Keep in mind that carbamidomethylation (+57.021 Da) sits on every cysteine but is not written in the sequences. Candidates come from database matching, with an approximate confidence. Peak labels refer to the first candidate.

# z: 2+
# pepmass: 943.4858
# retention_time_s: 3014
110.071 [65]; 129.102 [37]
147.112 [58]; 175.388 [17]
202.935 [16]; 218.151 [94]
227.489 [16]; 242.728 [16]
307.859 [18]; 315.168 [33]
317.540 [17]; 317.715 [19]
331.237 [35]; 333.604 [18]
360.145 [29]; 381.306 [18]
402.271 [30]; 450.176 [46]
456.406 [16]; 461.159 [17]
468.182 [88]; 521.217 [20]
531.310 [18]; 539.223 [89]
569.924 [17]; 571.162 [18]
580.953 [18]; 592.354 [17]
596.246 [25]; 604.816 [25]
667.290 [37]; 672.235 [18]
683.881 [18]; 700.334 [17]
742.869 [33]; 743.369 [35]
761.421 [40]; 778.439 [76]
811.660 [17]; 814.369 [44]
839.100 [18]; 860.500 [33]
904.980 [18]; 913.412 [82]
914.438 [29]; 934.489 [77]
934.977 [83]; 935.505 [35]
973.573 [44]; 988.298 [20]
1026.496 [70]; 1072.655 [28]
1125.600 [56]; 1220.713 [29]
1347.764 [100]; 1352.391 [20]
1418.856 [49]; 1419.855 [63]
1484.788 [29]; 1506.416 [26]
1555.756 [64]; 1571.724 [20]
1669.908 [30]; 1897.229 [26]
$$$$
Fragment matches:
y1 +K: 147.112
y2 +A: 218.151
y3 +I: 331.237
y4 +A: 402.271
y5 +E: 531.310
y9: 973.573
y13: 1347.764
y15²⁺ +HA: 778.439
b4: 468.182
b5 +A: 539.223
b6 +G: 596.246
b7 +A: 667.290
b9 +FV: 913.412
b10 +I: 1026.496
b15: 1555.756
y1-H2O: 129.102
b4-H2O: 450.176
b5-H2O: 521.217
b12-H2O²⁺: 604.816
precursor-H2O²⁺: 934.489
precursor-NH3²⁺: 934.977
internal-TEE: 360.145
H immonium: 110.071
Interpretation: [Acetyl]-NSSHAGAFVIVTEEAIAK - secure
PTMs: acetylation on the N-terminus
Elemental formula: C83H132N22O28
Calculated monoisotopic mass: 1884.9581 Da
Neutral mass: 1884.957 Da

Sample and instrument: Sample from Homo sapiens. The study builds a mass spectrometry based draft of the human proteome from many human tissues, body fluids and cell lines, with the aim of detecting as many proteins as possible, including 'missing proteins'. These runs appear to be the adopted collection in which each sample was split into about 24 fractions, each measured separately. For digestion, trypsin was used. Fragmentation by HCD.